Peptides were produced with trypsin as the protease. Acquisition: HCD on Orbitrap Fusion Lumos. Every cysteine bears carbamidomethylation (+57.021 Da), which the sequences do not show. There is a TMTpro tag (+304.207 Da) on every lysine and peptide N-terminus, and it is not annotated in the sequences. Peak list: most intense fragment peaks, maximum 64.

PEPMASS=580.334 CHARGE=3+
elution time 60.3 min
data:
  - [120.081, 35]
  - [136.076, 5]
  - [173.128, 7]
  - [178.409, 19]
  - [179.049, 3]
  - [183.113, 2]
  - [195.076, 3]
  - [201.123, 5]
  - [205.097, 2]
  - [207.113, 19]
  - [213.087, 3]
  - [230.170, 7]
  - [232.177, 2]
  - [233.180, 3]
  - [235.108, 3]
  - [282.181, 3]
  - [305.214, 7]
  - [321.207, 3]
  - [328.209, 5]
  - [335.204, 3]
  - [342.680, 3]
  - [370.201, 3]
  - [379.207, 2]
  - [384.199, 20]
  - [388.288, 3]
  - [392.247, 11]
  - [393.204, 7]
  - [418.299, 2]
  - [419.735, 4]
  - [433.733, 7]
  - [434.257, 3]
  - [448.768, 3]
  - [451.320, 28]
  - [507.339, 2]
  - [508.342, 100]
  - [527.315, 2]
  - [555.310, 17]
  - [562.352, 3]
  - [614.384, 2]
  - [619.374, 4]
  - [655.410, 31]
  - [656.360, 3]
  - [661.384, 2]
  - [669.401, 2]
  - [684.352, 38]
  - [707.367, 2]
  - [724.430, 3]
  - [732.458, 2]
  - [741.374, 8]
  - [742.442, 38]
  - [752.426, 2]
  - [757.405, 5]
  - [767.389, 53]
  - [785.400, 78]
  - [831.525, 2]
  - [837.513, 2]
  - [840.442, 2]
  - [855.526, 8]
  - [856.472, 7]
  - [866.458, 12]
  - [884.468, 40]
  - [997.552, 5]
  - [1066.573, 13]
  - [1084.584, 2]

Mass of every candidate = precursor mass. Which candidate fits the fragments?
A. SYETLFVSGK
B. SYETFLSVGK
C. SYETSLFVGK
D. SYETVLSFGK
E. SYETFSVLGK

Answer: D, SYETVLSFGK. The b and y ions that match come to 6 for A, 6 for B, 6 for C, 13 for D and 6 for E.

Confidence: very strong
Assignments: 451.32 y1, 508.34 y2, 655.41 y3, 328.21 y3++, 742.44 y4, 855.53 y5, 392.25 b1, 555.31 b2, 684.35 b3, 785.40 b4, 884.47 b5, 997.55 b6, 1084.58 b7, 724.43 y4-H2O, 837.51 y5-H2O, 767.39 b4-H2O, 866.46 b5-H2O, 1066.57 b7-H2O, 527.32 a2, 656.36 a3, 757.41 a4, 856.47 a5, 173.13 internal TV-CO, 183.11 internal TV-H2O, 201.12 internal TV, 205.10 internal FG, 207.11 internal SF-CO, 235.11 internal SF, 120.08 immonium F, 136.08 immonium Y, 305.21 whole tag